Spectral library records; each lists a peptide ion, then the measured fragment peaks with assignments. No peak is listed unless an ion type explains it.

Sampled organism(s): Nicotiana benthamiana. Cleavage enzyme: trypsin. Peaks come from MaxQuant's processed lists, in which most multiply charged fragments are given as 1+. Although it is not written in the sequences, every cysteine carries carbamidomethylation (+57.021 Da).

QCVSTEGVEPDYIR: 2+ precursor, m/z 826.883
> 101.071 <52> a1
> 175.119 <105> y1
> 261.101 <53> a2
> 271.086 <118> b2-H2O
> 272.070 <329> b2-NH3
> 289.096 <377> b2
> 370.154 <94> b3-H2O
> 371.138 <285> b3-NH3
> 388.164 <179> b3
> 451.266 <218> y3
> 457.185 <57> b4-H2O
> 458.169 <103> b4-NH3
> 663.345 <660> y5
> 687.276 <48> b6-H2O
> 774.374 <45> y6-H2O
> 792.387 <489> y6
> 891.455 <164> y7
> 948.477 <884> y8
> 972.406 <67> b9-H2O
> 1059.508 <59> y9-H2O
> 1077.519 <462> y9
> 1178.567 <409> y10
> 1247.586 <61> y11-H2O
> 1265.599 <1000> y11
> 1364.667 <527> y12
Certainty: 99%